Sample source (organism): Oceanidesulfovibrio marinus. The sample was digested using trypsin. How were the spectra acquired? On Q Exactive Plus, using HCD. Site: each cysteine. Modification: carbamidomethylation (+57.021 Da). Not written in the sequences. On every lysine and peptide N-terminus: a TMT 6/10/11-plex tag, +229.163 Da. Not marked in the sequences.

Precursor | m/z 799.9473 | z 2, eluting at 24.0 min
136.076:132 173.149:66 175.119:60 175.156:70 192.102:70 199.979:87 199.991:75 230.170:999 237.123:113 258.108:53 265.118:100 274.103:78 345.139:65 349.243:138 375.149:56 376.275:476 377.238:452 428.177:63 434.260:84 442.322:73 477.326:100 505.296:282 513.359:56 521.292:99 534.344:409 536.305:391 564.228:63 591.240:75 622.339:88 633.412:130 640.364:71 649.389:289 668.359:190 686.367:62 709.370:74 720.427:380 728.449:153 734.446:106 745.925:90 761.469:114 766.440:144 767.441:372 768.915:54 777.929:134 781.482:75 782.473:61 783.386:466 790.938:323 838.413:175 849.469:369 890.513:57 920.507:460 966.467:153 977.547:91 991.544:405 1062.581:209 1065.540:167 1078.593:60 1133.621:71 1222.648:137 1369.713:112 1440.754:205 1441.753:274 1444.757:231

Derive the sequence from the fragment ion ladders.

The precursor is at m/z 799.9473, its charge is 2+, and its neutral mass is 1597.880 Da.

Take water plus a proton (19.018) as the start and read the y series from the C-terminus:
y1 376.275: +357.257 = K(+229.16)
y2 477.326: +101.051 = T
y3 534.344: +57.018 = G
y4 633.412: +99.068 = V
y5 761.469: +128.057 = Q
y6 890.513: +129.044 = E
y7 977.547: +87.034 = S
y8 1078.593: +101.046 = T
y10 1222.648: +144.055 = a gap that could be G + S
What is left from the last y ion to MH+: 376.24 = F with the terminal +229.16

b fragments, read from the N-terminus, starting with one proton (1.007):
b1 377.238: +376.231 = F with the terminal +229.16
b2 434.260: +57.022 = G
b3 521.292: +87.032 = S
b4 622.339: +101.047 = T
b5 709.370: +87.031 = S
b6 838.413: +129.043 = E
b7 966.467: +128.054 = Q
b8 1065.540: +99.073 = V
What is left from the last b ion to MH+ less water: 515.34 = unidentified residues

The matched peptide reads FGSTSEQVGTK and has a calculated mass of 1597.872 Da.

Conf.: secure, 99%
Explained peaks: intact tag at 230.17; int. SEQ at 345.14; a_1 at 349.24; y_1 at 376.28; b_1 at 377.24; b_2 at 434.26; y_2 at 477.33; b_3 at 521.29; y_3 at 534.34; b_4 at 622.34; y_4 at 633.41; b_5 at 709.37; y_5 at 761.47; parent-H2O^2+ at 790.94; b_6 at 838.41; y_6 at 890.51; b_7 at 966.47; y_7 at 977.55; b_8 at 1065.54; y_8 at 1078.59; y_10 at 1222.65